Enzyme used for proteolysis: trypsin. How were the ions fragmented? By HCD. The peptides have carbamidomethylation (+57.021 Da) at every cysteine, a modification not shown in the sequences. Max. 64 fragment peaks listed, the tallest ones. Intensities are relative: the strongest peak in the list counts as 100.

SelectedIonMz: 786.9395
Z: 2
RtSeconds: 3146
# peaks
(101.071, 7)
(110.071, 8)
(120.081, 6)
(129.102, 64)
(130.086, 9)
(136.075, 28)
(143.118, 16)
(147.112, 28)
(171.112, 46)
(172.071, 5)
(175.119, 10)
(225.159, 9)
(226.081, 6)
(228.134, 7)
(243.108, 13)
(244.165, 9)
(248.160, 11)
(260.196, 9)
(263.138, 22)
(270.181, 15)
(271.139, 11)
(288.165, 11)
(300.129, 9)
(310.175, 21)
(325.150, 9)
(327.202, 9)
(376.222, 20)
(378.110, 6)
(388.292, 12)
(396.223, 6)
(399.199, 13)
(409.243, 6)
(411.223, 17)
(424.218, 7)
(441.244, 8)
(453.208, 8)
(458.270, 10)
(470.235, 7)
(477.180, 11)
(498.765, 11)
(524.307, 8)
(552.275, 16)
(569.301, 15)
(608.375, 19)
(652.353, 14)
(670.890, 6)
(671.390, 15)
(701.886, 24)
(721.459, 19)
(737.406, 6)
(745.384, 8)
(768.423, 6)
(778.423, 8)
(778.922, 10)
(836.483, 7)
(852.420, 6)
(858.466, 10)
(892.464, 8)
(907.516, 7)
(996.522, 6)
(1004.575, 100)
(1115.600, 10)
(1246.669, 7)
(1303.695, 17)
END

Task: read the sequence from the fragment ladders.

With a charge of 2+, the precursor at m/z 786.9395 amounts to 1571.864 Da as a neutral molecule.

The y series goes from the C-terminus, and its starting value is water plus a proton (19.018):
y1 147.112: +128.094 = K
y2 260.196: +113.084 = L/I
y3 388.292: +128.096 = K
y5 608.375: +220.083 = a gap that fits G + Y (order open)
y6 721.459: +113.084 = L/I
y7 836.483: +115.024 = D
y8 907.516: +71.033 = A
y9 1004.575: +97.059 = P
y11 1246.669: +242.094 = a gap that fits N + Q (order open)
y12 1303.695: +57.026 = G
Last y ion to MH+: 269.18 = a gap that fits L/I + R (order open)

Reading from the N-terminal end, the b series starts at a proton (1.007):
b2 171.112: +170.105 = a gap that fits A + V, or G + L/I (order open)
b3 270.181: +99.069 = V
b4 327.202: +57.021 = G
b5 441.244: +114.042 = N
b6 569.301: +128.057 = Q
b? 852.420: +283.119 = a gap that fits P + W (order open)

Partial sequence: [170.105]VGNQPADL[220.083]KLK. L = Leu or Ile.

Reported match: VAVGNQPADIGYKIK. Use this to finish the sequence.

VA weighs 170.106, for the gap of 170.105.
GY weighs 220.085, for the gap of 220.083.
Whole peptide: calculated 1571.867 Da, measured 1571.864.

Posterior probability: 0.99
Peak annotations: 101.071 -> imm. Q; 129.102 -> y1-H2O; 130.086 -> y1-NH3; 136.075 -> imm. Y; 143.118 -> a2; 147.112 -> y1; 171.112 -> b2; 172.071 -> GN internal; 228.134 -> AVG internal; 243.108 -> NQ internal; 260.196 -> y2; 270.181 -> b3; 271.139 -> VGN internal; 300.129 -> GNQ internal; 327.202 -> b4; 388.292 -> y3; 399.199 -> VGNQ internal; 424.218 -> b5-NH3; 441.244 -> b5; 552.275 -> b6-NH3; 569.301 -> b6; 608.375 -> y5; 652.353 -> y12++; 701.886 -> y13++; 721.459 -> y6; 778.423 -> precursor-NH3++; 778.922 -> precursor-NH3++ isotope; 836.483 -> y7; 852.420 -> b9; 907.516 -> y8; 1004.575 -> y9; 1115.600 -> y10-NH3; 1246.669 -> y11; 1303.695 -> y12